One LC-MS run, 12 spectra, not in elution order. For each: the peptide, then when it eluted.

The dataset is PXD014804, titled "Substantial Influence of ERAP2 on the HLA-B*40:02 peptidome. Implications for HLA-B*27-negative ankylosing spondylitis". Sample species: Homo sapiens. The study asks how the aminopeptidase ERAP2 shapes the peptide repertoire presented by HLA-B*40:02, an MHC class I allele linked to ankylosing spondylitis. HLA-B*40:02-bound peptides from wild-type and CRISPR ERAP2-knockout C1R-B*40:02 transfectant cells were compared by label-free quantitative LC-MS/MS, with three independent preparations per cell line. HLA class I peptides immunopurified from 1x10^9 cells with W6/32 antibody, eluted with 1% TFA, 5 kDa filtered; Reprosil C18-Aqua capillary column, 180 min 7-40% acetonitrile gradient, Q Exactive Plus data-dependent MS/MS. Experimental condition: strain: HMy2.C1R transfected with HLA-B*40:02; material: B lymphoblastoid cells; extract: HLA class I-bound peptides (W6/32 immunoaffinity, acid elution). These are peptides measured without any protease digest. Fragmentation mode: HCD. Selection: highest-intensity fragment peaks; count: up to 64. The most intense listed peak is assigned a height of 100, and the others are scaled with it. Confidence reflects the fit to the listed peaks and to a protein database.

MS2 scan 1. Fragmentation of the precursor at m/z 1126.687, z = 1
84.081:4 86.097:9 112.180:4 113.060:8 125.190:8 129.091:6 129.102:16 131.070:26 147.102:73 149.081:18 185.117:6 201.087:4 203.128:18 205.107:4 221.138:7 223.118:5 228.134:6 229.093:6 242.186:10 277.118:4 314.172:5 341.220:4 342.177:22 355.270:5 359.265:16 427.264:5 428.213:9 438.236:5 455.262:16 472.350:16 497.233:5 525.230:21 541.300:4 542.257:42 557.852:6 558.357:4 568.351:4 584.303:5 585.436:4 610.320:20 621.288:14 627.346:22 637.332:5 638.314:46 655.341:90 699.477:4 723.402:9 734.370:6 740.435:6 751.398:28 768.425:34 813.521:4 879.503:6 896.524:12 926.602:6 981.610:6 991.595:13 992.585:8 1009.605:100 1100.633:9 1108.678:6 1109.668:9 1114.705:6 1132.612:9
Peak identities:
  359.265 y3 +KIV
  472.350 y4 +I
  585.436 y5 +I
  699.477 y6 +N
  813.521 y7 +N
  926.602 y8 +I
  201.087 b2 +AE
  314.172 b3 +I
  428.213 b4 +N
  542.257 b5 +N
  655.341 b6 +I
  768.425 b7 +I
  896.524 b8 +K
  1009.605 b9 +I
  525.230 b5-NH3
  637.332 b6-H2O
  638.314 b6-NH3
  751.398 b7-NH3
  991.595 b9-H2O
  992.585 b9-NH3
  627.346 a6
  740.435 a7
  981.610 a9
  1108.678 precursor-H2O
  228.134 internal IN
  229.093 internal NN
  242.186 internal IK
  341.220 internal NII
  342.177 internal INN
  355.270 internal IIK
  455.262 internal INNI
  84.081 immonium K-NH3
  86.097 immonium L/I
Likeliest peptide: AEINNIIKIV (confidence 99%)
Recorded at 86.7 min

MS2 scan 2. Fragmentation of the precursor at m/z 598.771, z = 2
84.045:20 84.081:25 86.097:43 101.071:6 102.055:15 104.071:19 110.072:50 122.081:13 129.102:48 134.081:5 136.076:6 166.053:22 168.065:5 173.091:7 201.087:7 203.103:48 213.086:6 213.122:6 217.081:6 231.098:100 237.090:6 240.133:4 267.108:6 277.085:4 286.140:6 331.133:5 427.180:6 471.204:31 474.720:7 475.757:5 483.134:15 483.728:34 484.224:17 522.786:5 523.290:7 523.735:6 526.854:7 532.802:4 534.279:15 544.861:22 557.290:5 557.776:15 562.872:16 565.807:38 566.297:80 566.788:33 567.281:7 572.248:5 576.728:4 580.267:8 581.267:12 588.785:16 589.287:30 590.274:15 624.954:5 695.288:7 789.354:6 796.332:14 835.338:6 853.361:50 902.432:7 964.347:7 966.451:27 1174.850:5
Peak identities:
  166.053 y1 +M[Oxidation]
  237.090 y2 +A
  471.204 y4 +PH
  695.288 y6 +SH
  796.332 y7 +T
  853.361 y8 +G
  427.180 y8++
  966.451 y9 +I
  483.728 y9++
  231.098 b2 +TE
  589.287 b6
  173.091 y2-CH4SO
  835.338 y8-H2O
  474.720 y9-H2O++
  213.086 b2-H2O
  203.103 a2
  84.045 immonium E-H2O
  86.097 immonium L/I
  102.055 immonium E
  110.072 immonium H
Likeliest peptide: TEIGTSHPHAM[Oxidation] (confidence 99%)
Recorded at 21.3 min

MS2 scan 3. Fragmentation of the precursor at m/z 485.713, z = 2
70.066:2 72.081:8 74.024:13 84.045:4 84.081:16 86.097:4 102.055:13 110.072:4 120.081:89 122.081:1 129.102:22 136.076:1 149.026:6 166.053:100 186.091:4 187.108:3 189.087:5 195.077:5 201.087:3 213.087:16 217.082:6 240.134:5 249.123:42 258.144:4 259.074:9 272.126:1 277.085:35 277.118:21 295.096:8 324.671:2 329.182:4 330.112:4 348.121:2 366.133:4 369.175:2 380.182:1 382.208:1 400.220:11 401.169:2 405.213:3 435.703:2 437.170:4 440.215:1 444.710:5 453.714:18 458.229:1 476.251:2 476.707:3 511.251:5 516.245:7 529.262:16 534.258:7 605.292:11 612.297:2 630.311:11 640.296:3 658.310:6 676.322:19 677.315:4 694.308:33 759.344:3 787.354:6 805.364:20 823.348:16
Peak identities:
  166.053 y1 +M[Oxidation]
  295.096 y2 +E
  366.133 y3 +A
  437.170 y4 +A
  694.308 y6 +KE
  823.348 y7 +E
  277.118 b2 +FE
  405.213 b3 +K
  534.258 b4 +E
  605.292 b5 +A
  277.085 y2-H2O
  348.121 y3-H2O
  630.311 y6-CH4SO
  516.245 b4-H2O
  249.123 a2
  453.714 precursor-CH4SO++
  476.707 precursor-H2O++
  201.087 internal EA
  240.134 internal EK-H2O
  258.144 internal EK
  272.126 internal EAA
  329.182 internal KEA
  400.220 internal KEAA
  401.169 internal EAAE
  84.045 immonium E-H2O
  84.081 immonium K-NH3
  102.055 immonium E
  120.081 immonium F
Likeliest peptide: FEKEAAEM[Oxidation] (confidence 99%)
Recorded at 21.3 min

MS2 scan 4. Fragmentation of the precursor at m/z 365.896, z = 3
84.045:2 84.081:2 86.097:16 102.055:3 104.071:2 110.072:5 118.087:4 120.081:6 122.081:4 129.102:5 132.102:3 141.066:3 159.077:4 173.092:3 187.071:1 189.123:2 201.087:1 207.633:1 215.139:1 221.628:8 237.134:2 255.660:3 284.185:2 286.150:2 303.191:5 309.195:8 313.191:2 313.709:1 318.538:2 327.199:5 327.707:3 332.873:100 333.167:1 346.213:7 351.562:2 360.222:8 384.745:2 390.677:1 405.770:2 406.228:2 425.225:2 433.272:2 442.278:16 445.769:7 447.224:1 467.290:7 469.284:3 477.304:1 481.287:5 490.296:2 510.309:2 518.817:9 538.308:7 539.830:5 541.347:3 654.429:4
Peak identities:
  118.087 y1 +V
  189.123 y2 +A
  442.278 y4 +PR
  541.347 y5 +V
  654.429 y6 +I
  405.770 y7++ +R
  286.150 b2 +RE
  221.628 b3++ +R
  327.707 b5++ +IV
  425.225 b3-NH3
  538.308 b4-NH3
  445.769 b7-NH3++
  481.287 b8-NH3++
  360.222 precursor-NH3+++
  84.045 immonium E-H2O
  86.097 immonium L/I
  102.055 immonium E
Likeliest peptide: RERIVPRAV (confidence 99%)
Recorded at 29.6 min

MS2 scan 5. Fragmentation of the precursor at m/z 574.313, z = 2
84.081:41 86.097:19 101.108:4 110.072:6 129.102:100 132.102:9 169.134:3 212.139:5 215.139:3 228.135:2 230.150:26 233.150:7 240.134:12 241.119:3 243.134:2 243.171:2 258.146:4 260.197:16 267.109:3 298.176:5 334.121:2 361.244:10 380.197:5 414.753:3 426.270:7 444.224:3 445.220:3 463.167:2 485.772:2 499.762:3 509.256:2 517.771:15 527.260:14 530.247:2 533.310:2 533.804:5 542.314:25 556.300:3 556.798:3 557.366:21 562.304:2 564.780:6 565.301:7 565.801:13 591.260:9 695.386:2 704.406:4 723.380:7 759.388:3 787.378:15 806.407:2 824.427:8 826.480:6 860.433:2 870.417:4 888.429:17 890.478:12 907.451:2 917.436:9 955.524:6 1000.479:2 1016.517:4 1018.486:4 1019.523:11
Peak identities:
  132.102 y1 +L
  260.197 y2 +K
  361.244 y3 +T
  557.366 y5 +PV
  704.406 y6 +M[Oxidation]
  890.478 y7 +W
  1019.523 y8 +E
  258.146 b2 +KE
  444.224 b3 +W
  591.260 b4 +M[Oxidation]
  787.378 b6 +PV
  888.429 b7 +T
  1016.517 b8 +K
  243.171 y2-NH3
  826.480 y7-CH4SO
  955.524 y8-CH4SO
  240.134 b2-H2O
  241.119 b2-NH3
  527.260 b4-CH4SO
  723.380 b6-CH4SO
  824.427 b7-CH4SO
  870.417 b7-H2O
  499.762 b8-H2O++
  101.108 a1
  230.150 a2
  759.388 a6
  860.433 a7
  542.314 precursor-CH4SO++
  565.801 precursor-NH3++
  298.176 internal PVT
  334.121 internal WM[Oxidation]
  426.270 internal PVTK
  463.167 internal EWM[Oxidation]
  530.247 internal WM[Oxidation]PV
  84.081 immonium K-NH3
  86.097 immonium L/I
Likeliest peptide: KEWM[Oxidation]PVTKL (confidence 99%)
Recorded at 53.0 min

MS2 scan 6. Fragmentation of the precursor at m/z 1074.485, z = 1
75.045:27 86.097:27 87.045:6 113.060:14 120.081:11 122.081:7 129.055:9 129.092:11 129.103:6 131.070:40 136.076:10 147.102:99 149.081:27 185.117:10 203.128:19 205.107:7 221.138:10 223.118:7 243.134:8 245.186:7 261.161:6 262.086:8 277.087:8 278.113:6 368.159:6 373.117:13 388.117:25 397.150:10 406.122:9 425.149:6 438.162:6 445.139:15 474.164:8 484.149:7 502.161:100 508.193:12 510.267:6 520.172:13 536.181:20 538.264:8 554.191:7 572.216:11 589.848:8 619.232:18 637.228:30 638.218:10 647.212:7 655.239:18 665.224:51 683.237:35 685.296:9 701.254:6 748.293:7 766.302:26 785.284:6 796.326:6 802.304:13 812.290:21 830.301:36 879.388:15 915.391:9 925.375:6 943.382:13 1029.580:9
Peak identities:
  245.186 y2 +II
  406.122 b3 +EEM[Oxidation]
  520.172 b5 +GG
  683.237 b6 +Y
  830.301 b7 +F
  943.382 b8 +I
  445.139 b4-H2O
  502.161 b5-H2O
  619.232 b6-CH4SO
  665.224 b6-H2O
  766.302 b7-CH4SO
  812.290 b7-H2O
  879.388 b8-CH4SO
  925.375 b8-H2O
  655.239 a6
  802.304 a7
  915.391 a8
  262.086 internal M[Oxidation]GG
  278.113 internal GGY
  368.159 internal GYF
  425.149 internal M[Oxidation]GGY
  86.097 immonium L/I
  120.081 immonium F
  136.076 immonium Y
Likeliest peptide: EEM[Oxidation]GGYFII (confidence 99%)
Recorded at 93.9 min

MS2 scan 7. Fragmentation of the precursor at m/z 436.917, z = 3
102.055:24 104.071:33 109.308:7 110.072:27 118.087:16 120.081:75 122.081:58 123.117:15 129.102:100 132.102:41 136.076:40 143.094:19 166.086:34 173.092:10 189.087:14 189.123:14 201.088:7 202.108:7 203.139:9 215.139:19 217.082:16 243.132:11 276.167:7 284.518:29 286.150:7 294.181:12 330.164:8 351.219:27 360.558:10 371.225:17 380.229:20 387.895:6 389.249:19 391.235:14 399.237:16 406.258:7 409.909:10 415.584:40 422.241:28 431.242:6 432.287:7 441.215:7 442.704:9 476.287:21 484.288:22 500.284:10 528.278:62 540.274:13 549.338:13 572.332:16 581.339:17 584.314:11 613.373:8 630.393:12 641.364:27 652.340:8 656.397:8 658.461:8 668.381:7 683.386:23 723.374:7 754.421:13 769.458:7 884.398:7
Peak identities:
  166.086 y1 +F
  294.181 y2 +K
  441.215 y3 +M[Oxidation]
  668.381 y5 +KV
  391.235 y6++ +L
  286.150 b2 +RE
  399.237 b3 +I
  528.278 b4 +E
  641.364 b5 +L
  769.458 b6 +K
  572.332 b9++ +VM[Oxidation]K
  476.287 y4-CH4SO
  500.284 a4
  415.584 precursor-CH4SO+++
  431.242 precursor-NH3+++
  102.055 immonium E
  120.081 immonium F
Likeliest peptide: REIELKVM[Oxidation]KF (confidence 99%)
Recorded at 52.2 min

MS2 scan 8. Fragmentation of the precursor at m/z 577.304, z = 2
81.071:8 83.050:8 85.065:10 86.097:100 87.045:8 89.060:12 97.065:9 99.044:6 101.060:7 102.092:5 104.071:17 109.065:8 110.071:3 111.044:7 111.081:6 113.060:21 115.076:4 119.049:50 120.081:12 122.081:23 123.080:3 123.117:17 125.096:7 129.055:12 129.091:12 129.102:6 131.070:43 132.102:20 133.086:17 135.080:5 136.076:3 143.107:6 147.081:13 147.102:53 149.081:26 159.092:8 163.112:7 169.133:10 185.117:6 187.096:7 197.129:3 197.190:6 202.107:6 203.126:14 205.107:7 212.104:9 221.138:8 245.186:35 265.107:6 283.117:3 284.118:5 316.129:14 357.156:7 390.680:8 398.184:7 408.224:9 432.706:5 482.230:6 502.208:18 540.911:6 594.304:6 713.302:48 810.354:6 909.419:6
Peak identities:
  132.102 y1 +L
  245.186 y2 +L
  316.129 b2 +WE
  502.208 b3 +W
  713.302 b5 +PN
  810.354 b6 +P
  909.419 b7 +V
  398.184 internal WPN
  408.224 internal PNPV
  86.097 immonium L/I
  159.092 immonium W
Likeliest peptide: WEWPNPVLL (confidence 99%)
Recorded at 119.0 min

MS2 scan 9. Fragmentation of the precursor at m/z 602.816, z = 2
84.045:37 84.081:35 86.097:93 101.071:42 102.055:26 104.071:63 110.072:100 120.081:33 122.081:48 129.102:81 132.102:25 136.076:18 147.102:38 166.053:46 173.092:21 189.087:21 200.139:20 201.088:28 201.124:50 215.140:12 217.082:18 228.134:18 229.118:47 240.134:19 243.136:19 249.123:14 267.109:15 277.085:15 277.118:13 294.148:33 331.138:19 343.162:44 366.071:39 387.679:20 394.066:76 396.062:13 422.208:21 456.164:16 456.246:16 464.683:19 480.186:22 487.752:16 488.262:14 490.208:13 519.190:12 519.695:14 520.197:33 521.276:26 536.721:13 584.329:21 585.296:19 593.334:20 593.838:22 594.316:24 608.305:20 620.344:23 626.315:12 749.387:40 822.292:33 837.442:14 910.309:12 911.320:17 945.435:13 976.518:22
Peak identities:
  166.053 y1 +M[Oxidation]
  294.148 y2 +K
  422.208 y3 +Q
  521.276 y4 +V
  620.344 y5 +V
  749.387 y6 +E
  976.518 y8 +NI
  229.118 b2 +VE
  343.162 b3 +N
  456.246 b4 +I
  277.118 y2-NH3
  201.124 a2
  84.045 immonium E-H2O
  84.081 immonium K-NH3
  86.097 immonium L/I
  101.071 immonium Q
  102.055 immonium E
Likeliest peptide: VENIEVVQKM[Oxidation] (confidence 99%)
Recorded at 43.0 min

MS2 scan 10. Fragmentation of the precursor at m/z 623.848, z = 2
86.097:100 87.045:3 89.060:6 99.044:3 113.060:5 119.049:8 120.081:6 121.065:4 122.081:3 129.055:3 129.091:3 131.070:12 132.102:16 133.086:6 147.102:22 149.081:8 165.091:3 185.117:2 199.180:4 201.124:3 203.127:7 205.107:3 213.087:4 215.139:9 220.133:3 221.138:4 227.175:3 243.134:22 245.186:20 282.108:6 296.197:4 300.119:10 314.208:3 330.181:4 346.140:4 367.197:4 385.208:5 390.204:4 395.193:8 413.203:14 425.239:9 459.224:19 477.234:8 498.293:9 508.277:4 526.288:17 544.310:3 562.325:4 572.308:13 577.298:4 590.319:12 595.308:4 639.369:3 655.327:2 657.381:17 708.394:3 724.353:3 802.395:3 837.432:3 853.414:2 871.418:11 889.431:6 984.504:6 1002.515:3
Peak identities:
  132.102 y1 +I
  245.186 y2 +L
  657.381 y6
  243.134 b2 +IE
  390.204 b3 +F
  477.234 b4 +S
  590.319 b5 +I
  802.395 b7 +PD
  889.431 b8 +S
  1002.515 b9 +L
  227.175 y2-H2O
  639.369 y6-H2O
  459.224 b4-H2O
  572.308 b5-H2O
  871.418 b8-H2O
  984.504 b9-H2O
  215.139 a2
  562.325 a5
  201.124 internal SI
  213.087 internal PD
  282.108 internal PDS-H2O
  296.197 internal SLL-H2O
  300.119 internal PDS
  314.208 internal SLL
  413.203 internal SIPD
  526.288 internal PDSLL
  86.097 immonium L/I
  120.081 immonium F
Likeliest peptide: IEFSIPDSLLI (confidence 99%)
Recorded at 121.4 min

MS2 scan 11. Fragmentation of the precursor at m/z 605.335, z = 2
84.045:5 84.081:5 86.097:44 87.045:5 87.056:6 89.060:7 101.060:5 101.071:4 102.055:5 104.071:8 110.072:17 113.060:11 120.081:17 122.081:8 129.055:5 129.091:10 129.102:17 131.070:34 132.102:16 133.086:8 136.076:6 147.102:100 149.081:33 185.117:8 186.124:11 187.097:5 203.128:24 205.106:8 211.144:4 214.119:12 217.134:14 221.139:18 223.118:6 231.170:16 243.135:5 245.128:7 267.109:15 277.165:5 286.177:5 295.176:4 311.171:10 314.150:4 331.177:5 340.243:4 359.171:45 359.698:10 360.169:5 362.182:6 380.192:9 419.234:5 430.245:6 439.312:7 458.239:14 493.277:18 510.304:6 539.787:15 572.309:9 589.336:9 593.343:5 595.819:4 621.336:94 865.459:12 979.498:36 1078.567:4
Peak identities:
  132.102 y1 +L
  231.170 y2 +V
  589.336 y5 +PFN
  267.109 b2 +HE
  380.192 b3 +L
  493.277 b4 +L
  621.336 b5 +Q
  311.171 b5++
  359.698 b6++ +P
  865.459 b7 +F
  979.498 b8 +N
  1078.567 b9 +V
  539.787 b9++
  572.309 y5-NH3
  362.182 b3-H2O
  593.343 a5
  186.124 internal NV-CO
  214.119 internal NV
  217.134 internal PF-CO
  243.135 internal EL
  245.128 internal PF
  359.171 internal PFN
  458.239 internal PFNV
  84.045 immonium E-H2O
  86.097 immonium L/I
  87.056 immonium N
  101.071 immonium Q
  102.055 immonium E
  110.072 immonium H
  120.081 immonium F
Likeliest peptide: HELLQPFNVL (confidence 99%)
Recorded at 94.7 min

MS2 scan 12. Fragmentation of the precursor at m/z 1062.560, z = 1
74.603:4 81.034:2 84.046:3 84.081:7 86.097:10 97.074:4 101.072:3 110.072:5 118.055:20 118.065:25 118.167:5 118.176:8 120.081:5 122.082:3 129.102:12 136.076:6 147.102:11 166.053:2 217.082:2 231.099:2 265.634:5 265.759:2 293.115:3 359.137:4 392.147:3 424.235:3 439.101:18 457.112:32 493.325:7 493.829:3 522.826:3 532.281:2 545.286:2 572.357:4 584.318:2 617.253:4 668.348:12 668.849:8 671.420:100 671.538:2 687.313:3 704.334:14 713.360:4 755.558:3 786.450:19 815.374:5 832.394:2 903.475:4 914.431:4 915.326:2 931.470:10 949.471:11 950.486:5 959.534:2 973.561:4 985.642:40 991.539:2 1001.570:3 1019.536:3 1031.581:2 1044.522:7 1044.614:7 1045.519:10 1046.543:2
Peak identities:
  572.357 y5
  671.420 y6 +V
  786.450 y7 +D
  392.147 b3 +FED
  704.334 b6 +VGR
  832.394 b7 +Q
  931.470 b8 +V
  687.313 b6-NH3
  815.374 b7-NH3
  914.431 b8-NH3
  903.475 a8
  1045.519 precursor-NH3
  84.046 immonium E-H2O
  86.097 immonium L/I
  101.072 immonium Q
  120.081 immonium F
Likeliest peptide: FEDVGRQVL (confidence 99%)
Recorded at 59.4 min